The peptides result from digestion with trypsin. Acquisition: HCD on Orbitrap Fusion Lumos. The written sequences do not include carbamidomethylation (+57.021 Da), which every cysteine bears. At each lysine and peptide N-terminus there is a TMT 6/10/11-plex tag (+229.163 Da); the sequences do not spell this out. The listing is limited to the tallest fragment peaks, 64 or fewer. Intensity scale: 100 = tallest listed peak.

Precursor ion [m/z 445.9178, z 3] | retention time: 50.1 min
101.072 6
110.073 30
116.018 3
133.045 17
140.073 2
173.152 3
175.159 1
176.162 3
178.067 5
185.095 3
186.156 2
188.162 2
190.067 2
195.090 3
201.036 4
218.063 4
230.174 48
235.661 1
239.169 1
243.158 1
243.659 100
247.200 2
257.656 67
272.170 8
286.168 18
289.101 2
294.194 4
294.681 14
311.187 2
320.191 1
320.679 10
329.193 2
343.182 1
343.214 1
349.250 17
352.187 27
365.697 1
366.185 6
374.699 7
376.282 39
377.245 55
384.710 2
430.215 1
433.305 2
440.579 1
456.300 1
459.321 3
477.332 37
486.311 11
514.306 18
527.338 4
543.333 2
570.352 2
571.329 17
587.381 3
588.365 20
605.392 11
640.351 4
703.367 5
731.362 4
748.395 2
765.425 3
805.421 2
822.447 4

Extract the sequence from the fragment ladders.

The precursor at m/z 445.9178, charge 3+, has a neutral mass of 1334.732 Da.

y fragments, read from the C-terminus, starting with one water and one proton (19.018):
y1 376.282: +357.264 = K(+229.16)
y2 477.332: +101.050 = T
y3 605.392: +128.060 = Q
y4 765.425: +160.033 = C(+57.02)
y5 822.447: +57.022 = G
Gap from the last y ion to MH+: 513.29 = tentatively F + H, after taking off the terminal +229.16, order unknown

b ladder, read from the N-terminal end, beginning with a proton (1.007):
b1 377.245: +376.238 = F with the terminal +229.16
b2 514.306: +137.061 = H
b3 571.329: +57.023 = G
b4 731.362: +160.033 = C(+57.02)
Step from the last b ion to MH+ less water: 586.37 = an unread stretch

The match is the peptide FHGCQTK. Its calculated mass is 1334.717 Da.

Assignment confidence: 99%
Assigned peaks: imm Q at 101.072; imm H at 110.073; imm C(cam) at 133.045; internal GC-CO at 190.067; internal HG at 195.090; internal GC at 218.063; tag ion at 230.174; y2++ at 239.169; b2++ at 257.656; b3++ at 286.168; internal CQ at 289.101; y3-H2O++ at 294.194; a1 at 349.250; b4++ at 366.185; y4-NH3++ at 374.699; y1 at 376.282; b1 at 377.245; b5++ at 430.215; y2-H2O at 459.321; y2 at 477.332; a2 at 486.311; b2 at 514.306; a3 at 543.333; b3 at 571.329; y3-H2O at 587.381; y3-NH3 at 588.365; y3 at 605.392; a4 at 703.367; b4 at 731.362; y4-NH3 at 748.395; y4 at 765.425; y5-NH3 at 805.421; y5 at 822.447